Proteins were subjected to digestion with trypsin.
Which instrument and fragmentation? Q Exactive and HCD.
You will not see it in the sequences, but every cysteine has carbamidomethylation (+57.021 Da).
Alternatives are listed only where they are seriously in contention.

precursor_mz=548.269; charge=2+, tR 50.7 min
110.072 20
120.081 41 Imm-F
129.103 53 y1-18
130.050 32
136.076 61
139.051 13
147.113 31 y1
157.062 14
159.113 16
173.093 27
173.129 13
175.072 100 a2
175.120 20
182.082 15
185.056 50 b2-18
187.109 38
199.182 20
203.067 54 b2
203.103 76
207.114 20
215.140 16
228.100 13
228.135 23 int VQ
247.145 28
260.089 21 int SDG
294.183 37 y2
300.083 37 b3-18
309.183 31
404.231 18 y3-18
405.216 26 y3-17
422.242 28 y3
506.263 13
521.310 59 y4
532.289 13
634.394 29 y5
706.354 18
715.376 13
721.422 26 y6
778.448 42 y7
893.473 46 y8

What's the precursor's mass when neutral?
Neutral mass = 2 × (m/z − 1.00728) = 1094.523 Da.

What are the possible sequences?
DSDGSIVQFK (confident)

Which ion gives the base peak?
m/z 175.072 corresponds to a2, i.e. the first 2 residues (DS), charge 1+, minus CO.